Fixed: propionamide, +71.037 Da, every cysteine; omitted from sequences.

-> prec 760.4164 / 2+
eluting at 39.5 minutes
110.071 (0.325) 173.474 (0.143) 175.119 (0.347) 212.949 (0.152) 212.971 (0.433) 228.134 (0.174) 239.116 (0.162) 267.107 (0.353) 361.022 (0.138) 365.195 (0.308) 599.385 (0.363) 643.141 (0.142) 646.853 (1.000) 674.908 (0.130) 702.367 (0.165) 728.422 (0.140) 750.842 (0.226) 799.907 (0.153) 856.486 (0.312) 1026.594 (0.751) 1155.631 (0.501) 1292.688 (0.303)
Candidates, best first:
#1 VQHEGLQEPLTLR 0.99
Chemical formula: C66H110N20O21
Theoretical neutral mass: 1518.8154 Da
Share of listed intensity explained: 75%
Backbone bonds with an ion: 7 of 12
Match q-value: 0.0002
Neutral mass: 1518.818 Da
Peak assignments:
110.071 (0.325) [imm(H)] 173.474 (0.143) [?] 175.119 (0.347) [y1] 212.949 (0.152) [?] 212.971 (0.433) [?] 228.134 (0.174) [b2] 239.116 (0.162) [?] 267.107 (0.353) [int HE] 361.022 (0.138) [?] 365.195 (0.308) [b3] 599.385 (0.363) [y5] 643.141 (0.142) [?] 646.853 (1.000) [y11^2] 674.908 (0.130) [?] 702.367 (0.165) [y12-NH3^2] 728.422 (0.140) [y6] 750.842 (0.226) [?] 799.907 (0.153) [?] 856.486 (0.312) [y7] 1026.594 (0.751) [y9] 1155.631 (0.501) [y10] 1292.688 (0.303) [y11]

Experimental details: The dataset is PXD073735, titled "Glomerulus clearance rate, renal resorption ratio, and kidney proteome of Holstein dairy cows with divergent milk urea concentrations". Species: Bos taurus. Conditions of this sample: strain: German Holstein; material: kidney cortex and medulla; medium: total mixed ration, 15% crude protein. Protease used: trypsin. The mass spectrometer was Q Exactive HF.